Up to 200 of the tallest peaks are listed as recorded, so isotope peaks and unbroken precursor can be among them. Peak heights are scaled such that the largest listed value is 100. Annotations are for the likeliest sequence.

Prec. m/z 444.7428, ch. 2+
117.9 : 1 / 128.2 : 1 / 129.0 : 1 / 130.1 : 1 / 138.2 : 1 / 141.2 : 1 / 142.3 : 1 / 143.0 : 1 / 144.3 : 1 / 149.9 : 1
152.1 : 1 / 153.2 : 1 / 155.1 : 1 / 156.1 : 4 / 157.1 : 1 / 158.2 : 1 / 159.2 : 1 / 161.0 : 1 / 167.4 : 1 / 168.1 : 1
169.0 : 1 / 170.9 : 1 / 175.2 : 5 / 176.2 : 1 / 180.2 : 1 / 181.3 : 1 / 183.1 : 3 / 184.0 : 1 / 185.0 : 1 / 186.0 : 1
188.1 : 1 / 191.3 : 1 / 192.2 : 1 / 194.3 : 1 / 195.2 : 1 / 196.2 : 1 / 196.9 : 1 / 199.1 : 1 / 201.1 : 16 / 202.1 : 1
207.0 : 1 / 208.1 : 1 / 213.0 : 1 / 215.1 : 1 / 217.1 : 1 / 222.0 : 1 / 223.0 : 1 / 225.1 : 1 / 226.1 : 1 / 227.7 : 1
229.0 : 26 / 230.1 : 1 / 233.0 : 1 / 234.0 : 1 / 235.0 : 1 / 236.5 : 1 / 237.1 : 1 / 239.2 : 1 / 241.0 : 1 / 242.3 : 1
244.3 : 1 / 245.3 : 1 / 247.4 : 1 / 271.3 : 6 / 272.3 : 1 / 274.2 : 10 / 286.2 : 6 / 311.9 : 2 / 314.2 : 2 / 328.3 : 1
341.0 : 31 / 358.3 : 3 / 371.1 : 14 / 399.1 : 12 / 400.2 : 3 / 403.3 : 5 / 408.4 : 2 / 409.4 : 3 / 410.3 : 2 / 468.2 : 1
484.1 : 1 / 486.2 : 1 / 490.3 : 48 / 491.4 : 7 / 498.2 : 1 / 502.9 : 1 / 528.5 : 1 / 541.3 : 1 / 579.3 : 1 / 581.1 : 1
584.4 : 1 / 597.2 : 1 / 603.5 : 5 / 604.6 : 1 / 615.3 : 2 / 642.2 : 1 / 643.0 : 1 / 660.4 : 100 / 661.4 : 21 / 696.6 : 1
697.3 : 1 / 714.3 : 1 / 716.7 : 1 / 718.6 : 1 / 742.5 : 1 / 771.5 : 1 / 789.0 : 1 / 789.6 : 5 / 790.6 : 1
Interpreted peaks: 175.2 y1, 201.1 a2, 229.0 b2, 274.2 y2, 286.2 b3, 399.1 b4, 400.2 b4 13C, 403.3 y3, 490.3 y4, 491.4 y4 13C, 603.5 y5, 604.6 y5 13C, 660.4 y6, 661.4 y6 13C, 789.6 y7, 790.6 y7 13C
Peptide call: VEGISEVR
Certainty: 99%
Next best: none found
Molecular formula: C37H65N11O14 | Monoisotopic mass: 887.4712 Da | Mass error: -0.2 ppm | Intensity explained: 71% | Bond coverage: 7 of 7 | Precursor neutral mass: 887.471 Da | Order taken from the database: none

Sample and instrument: Source species: Bacillus subtilis subsp. subtilis str. 168. The study looks for new ribosome rescue factors in Bacillus subtilis and identifies YlmH as a ribosome-associated quality control factor. Proteomics of anti-FLAG pull-downs (YlmH-FLAG, other tagged proteins and an untagged control) confirmed that YlmH co-purifies with 50S ribosomal subunit proteins. Conditions of this sample: strain: 168; material: cells; medium: LB; extract: anti-FLAG affinity pull-down, in-gel tryptic digest. Peptides were generated by digestion with trypsin. Spectra were acquired on Q Exactive Plus. MS2 resolution: low (0.5 m/z tolerance).